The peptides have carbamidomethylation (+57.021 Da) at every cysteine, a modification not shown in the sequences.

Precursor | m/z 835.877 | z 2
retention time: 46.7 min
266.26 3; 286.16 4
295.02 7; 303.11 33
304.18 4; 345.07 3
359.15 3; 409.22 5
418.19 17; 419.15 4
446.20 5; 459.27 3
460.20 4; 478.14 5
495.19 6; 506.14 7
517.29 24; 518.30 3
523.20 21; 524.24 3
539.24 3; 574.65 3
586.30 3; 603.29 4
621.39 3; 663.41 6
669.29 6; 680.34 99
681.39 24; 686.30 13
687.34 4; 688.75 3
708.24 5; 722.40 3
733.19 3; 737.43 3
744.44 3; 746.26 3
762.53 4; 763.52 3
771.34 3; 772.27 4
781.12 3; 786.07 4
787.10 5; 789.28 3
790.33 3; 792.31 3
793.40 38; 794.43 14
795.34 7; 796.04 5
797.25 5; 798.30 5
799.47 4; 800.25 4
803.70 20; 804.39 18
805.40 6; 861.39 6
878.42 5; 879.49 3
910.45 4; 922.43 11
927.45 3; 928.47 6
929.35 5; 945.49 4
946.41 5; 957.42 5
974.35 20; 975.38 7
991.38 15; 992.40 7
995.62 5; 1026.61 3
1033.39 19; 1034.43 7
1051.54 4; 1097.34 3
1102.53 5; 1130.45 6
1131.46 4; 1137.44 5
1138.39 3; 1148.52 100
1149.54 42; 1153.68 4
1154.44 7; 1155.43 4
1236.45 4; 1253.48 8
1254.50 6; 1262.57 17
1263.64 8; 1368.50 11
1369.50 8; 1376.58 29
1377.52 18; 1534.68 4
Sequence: FM[Oxidation]NNPT[Formyl]EIYVDQR - fairly high, 90%
Mods: oxidation on M2 and formylation on T6 | Elemental formula: C72H107N19O25S | Theoretical neutral mass: 1669.7406 Da | Explained intensity: 72% | Bond coverage: 10 of 12 | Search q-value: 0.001 | From protein: RNA helicase (TCDM_04204, V5B1V6) | Residues: 238-250 | Organism: Trypanosoma cruzi | Observed mass: 1669.739 Da | Residues whose order the peaks leave open: F1-M2, Q12-R13
Peak assignments: {"303.11": "y2", "418.19": "y3", "517.29": "y4", "680.34": "y5", "793.40": "y6", "922.43": "y7", "1051.54": "y8", "1148.52": "y9", "1262.57": "y10", "1376.58": "y11", "688.75": "y11^2+", "295.02": "b2", "409.22": "b3", "523.20": "b4", "878.42": "b7", "991.38": "b8", "1154.44": "b9", "1253.48": "b10", "1368.50": "b11", "286.16": "y2-17", "1033.39": "y8-18", "1130.45": "y9-18", "506.14": "b4-17", "603.29": "b5-17", "974.35": "b8-17", "1137.44": "b9-17", "1236.45": "b10-17", "495.19": "a4", "419.15": "y3 iso1", "518.30": "y4 iso1", "524.24": "b4 iso1", "681.39": "y5 iso1", "794.43": "y6 iso1", "879.49": "b7 iso1", "975.38": "b8-17 iso1", "992.40": "b8 iso1", "1138.39": "b9-17 iso1", "1149.54": "y9 iso1", "1155.43": "b9 iso1", "1254.50": "b10 iso1", "1263.64": "y10 iso1", "1369.50": "b11 iso1", "1377.52": "y11 iso1"}

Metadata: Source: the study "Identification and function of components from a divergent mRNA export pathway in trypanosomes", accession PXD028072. Organism of origin: Trypanosoma cruzi Dm28c. Conditions of this sample: strain: Dm28c; treatment: pull-down bait TcSub2. Protein cleavage by trypsin. MS used: LTQ Orbitrap XL ETD. Fragments were measured at unit resolution, so match them within 0.5 m/z.